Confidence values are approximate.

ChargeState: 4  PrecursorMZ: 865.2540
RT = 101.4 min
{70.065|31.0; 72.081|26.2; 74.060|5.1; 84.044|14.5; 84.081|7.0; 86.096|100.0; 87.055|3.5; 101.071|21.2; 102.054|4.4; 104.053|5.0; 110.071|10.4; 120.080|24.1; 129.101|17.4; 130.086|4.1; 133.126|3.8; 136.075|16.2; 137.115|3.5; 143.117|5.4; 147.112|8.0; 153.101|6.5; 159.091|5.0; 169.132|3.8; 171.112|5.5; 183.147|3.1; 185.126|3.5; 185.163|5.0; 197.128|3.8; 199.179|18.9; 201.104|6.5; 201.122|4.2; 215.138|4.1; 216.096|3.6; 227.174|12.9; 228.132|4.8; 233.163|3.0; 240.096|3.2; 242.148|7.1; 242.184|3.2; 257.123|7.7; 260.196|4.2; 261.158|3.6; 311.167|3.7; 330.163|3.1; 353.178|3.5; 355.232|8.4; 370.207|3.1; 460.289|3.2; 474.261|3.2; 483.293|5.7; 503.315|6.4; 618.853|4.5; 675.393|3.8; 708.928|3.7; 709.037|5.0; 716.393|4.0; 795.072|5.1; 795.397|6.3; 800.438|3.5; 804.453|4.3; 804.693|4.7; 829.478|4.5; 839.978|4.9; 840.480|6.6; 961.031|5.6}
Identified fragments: 147.112: y1; 74.060: y1(2+); 260.196: y2; 503.315: y5; 618.853: y11(2+); 675.393: y12(2+); 839.978: y15(2+); 961.031: y17(2+); 227.174: b2; 355.232: b3; 483.293: b4; 129.101: y1-H2O; 130.086: y1-NH3; 242.184: y2-H2O; 215.138: y4-NH3(2+); 199.179: a2; 143.117: int. IG-CO; 169.132: int. PV-CO; 171.112: int. IG; 197.128: int. PV; 216.096: int. NT; 233.163: int. LF-CO; 242.148: int. LQ; 257.123: int. QQ; 261.158: int. LF; 311.167: int. PVN; 330.163: int. LTD; 370.207: int. LQQ; 460.289: int. FLKA; 70.065: imm P; 72.081: imm V; 84.044: imm E-H2O; 84.081: imm K-NH3; 86.096: imm L/I; 87.055: imm N; 101.071: imm Q; 102.054: imm E; 110.071: imm H; 120.080: imm F; 840.480: y15(2+) M+1
Candidates, best first:
- LLQQLFLKAPVNTAELTDLLIQQNHIGSVIK | 90%
Mods: none | Formula: C158H265N41O45 | Monoisotopic mass: 3456.9708 Da | Protein: BRCA2 and CDKN1A-interacting protein (BCCIP, Q9P287) | Precursor neutral mass: 3456.987 Da | Stretches of unproven order: L5-A14, E15-L16, T17-L19, I21-I26, G27-V29

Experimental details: The sample comes from Homo sapiens. Enzymatic digestion was performed using trypsin. Fragmentation technique: HCD.